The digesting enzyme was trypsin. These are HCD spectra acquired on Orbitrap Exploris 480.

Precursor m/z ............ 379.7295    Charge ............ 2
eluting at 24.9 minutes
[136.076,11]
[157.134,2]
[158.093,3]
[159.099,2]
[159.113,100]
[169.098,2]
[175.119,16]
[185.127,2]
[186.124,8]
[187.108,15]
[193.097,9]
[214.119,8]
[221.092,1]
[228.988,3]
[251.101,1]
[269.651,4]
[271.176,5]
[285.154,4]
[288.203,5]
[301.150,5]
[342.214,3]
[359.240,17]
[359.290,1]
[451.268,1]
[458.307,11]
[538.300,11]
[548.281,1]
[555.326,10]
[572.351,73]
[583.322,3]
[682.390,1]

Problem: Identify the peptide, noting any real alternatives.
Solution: SVNVAIR, probability 98%

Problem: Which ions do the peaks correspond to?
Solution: 157.134 -> int(AI-CO), 158.093 -> y1-NH3+, 159.113 -> a2+, 169.098 -> b2-H2O+, 175.119 -> y1+, 185.127 -> int(AI), 186.124 -> int(VN-CO), 187.108 -> b2+, 214.119 -> int(VN), 271.176 -> y2-NH3+, 285.154 -> int(NVA), 288.203 -> y2+, 301.150 -> b3+, 342.214 -> y3-NH3+, 359.240 -> y3+, 458.307 -> y4+, 555.326 -> y5-NH3+, 572.351 -> y5+

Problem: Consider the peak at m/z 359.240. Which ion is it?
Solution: The ion y3+ gives the peak at m/z 359.240; it corresponds to the last 3 residues (AIR), charge 1+.

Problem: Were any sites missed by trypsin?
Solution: The peptide contains none.

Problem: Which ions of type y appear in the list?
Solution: y1, y2, y3, y4 and y5.